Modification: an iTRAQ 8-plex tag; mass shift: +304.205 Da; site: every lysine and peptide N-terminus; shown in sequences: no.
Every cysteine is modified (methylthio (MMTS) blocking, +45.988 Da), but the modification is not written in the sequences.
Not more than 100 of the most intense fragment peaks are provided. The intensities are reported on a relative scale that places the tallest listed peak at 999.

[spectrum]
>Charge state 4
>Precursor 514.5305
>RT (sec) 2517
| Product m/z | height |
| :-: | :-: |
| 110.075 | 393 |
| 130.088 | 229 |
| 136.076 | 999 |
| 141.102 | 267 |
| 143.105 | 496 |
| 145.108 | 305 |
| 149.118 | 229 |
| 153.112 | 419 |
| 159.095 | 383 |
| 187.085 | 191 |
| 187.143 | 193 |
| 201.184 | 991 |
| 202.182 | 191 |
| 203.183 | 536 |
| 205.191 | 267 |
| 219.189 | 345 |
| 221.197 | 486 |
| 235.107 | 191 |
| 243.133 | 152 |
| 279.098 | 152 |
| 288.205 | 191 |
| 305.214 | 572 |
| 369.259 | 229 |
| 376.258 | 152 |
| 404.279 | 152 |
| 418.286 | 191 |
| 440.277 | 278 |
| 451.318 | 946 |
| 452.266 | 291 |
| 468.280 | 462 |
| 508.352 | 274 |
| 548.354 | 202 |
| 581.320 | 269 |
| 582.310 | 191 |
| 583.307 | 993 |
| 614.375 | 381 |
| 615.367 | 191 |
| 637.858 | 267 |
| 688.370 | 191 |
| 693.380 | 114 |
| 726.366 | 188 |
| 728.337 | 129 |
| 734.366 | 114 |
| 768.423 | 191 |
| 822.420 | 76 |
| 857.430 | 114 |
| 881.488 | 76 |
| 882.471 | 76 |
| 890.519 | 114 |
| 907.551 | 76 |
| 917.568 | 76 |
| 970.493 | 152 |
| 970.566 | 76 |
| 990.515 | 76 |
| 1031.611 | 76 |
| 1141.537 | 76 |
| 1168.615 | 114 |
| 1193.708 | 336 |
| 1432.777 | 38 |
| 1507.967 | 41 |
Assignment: YDPTIEDFYRK (very strong, 99%)
Modified residues: only the fixed ones
Formula: C81[13C]14H143N21[15N]2O27
Calculated monoisotopic mass: 2054.0934 Da
Precursor error: -0.3 ppm
Intensity explained: 31%
Cleavages seen: 7 of 10
Identified fragments: immonium Y 136.076; whole tag 305.214; a1 440.277; y1 451.318; b1 468.280; y6^2 581.320; b2 583.307; y7^2 637.858; y8^2 688.370; y4 917.568

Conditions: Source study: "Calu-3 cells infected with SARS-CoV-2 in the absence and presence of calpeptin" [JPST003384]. The sample under study is from Homo sapiens. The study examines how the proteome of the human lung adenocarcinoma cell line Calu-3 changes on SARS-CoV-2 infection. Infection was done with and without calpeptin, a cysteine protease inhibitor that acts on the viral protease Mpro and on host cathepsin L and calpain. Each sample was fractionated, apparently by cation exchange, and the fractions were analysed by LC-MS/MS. Recorded for this sample: strain: Calu-3; material: cells. Digestion: trypsin. Mass spectrometer used: TripleTOF 5600.